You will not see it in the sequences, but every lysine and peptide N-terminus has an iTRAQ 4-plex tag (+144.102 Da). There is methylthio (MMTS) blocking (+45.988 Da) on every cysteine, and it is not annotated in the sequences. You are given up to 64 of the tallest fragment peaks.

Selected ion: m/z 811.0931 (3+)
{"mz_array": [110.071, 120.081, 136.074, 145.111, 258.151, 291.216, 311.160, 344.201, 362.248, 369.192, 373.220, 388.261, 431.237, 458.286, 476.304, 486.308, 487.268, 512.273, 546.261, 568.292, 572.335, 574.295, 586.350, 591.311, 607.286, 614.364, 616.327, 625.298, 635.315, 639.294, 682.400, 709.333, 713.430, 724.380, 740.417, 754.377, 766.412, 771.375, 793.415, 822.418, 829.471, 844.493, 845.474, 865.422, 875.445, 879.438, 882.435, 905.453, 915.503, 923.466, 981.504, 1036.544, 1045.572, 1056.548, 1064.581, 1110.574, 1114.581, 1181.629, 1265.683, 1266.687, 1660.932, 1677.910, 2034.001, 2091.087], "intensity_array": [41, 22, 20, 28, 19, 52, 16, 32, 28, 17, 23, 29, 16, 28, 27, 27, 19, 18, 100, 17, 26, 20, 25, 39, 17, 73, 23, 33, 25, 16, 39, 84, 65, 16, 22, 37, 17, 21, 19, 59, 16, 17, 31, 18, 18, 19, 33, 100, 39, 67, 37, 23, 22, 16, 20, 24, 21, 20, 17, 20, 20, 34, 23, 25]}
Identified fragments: y1 +K at 291.216 | y2 +A at 362.248 | y3 +N at 476.304 | y4 +D at 591.311 | y5 +Y at 754.377 | y6 +Q at 882.435 | y7 +V at 981.504 | y8 +E at 1110.574 | b3 +AGA at 344.201 | b4 +S at 431.237 | b5 +D at 546.261 | b6 +Y at 709.333 | b7 +L at 822.418 | b8 +T at 923.466 | b9 +L at 1036.544 | b15 at 1677.910 | y3-18 at 458.286 | y4-17 at 574.295 | y6-17 at 865.422 | b8-18 at 905.453 | imm. Y at 136.074 | cleaved tag at 145.111
Best candidate: AGASDYLTLLTAEVQYDNAK 0.99
Mods: only the fixed ones
Molecular formula: C102[13C]6H171N25[15N]2O36
Calculated monoisotopic mass: 2430.2522 Da
Error: +2.2 ppm
Share of listed intensity explained: 47%
Backbone bonds with an ion: 15 of 19
Protein match: RND transporter (DN052_00075, A0A2W1K4B4)
Order not shown by the fragments: A1-A3, L10-A12

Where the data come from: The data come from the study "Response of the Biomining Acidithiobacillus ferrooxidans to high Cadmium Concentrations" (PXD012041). The analysed material came from Acidithiobacillus ferrooxidans ATCC 53993. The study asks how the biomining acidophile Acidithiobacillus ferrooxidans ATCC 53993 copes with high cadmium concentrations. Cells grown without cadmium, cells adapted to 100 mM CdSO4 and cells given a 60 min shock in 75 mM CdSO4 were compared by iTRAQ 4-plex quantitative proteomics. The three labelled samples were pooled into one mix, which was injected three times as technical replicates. The sample: strain: ATCC 53993; material: cells; itraq mix: control (114), adapted to 100 mM CdSO4 (115), 60 min shock in 75 mM CdSO4 (116). Cleaved with trypsin. MS instrument: TripleTOF 5600.